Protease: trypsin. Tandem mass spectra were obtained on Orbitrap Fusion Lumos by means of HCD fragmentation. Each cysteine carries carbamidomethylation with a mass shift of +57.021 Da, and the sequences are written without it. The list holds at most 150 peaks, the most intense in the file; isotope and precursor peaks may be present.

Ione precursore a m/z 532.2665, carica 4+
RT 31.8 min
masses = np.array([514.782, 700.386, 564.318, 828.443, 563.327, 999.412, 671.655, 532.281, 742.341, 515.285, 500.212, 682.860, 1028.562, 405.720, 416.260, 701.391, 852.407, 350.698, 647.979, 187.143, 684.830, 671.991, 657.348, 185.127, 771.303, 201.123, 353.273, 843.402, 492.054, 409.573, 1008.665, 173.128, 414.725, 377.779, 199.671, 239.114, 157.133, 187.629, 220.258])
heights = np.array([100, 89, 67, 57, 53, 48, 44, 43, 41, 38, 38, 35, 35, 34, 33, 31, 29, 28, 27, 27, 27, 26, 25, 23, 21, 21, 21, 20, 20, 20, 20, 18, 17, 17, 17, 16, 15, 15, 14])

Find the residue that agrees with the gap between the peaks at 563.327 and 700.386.
Here the gap is 137.059, a match for histidine (H) with its residue mass of 137.059.

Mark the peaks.
mz,ion
416.260,y4
563.327,y5
700.386,y6
350.698,y6++
828.443,y7
414.725,y7++
1028.562,y9
514.782,y9++
564.318,y10++
657.348,y12++
852.407,y15++
647.979,y17+++
671.655,y18+++
185.127,b2
999.412,b9
500.212,b9++
843.402,y15-H2O++
157.133,a2
173.128,internal-SI-CO
201.123,internal-SI
239.114,internal-TH
515.285,y9++ isotope
671.991,y18+++ isotope
701.391,y6 isotope

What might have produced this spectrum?
  IATHCTEADVSIQHFGLAR (0.99)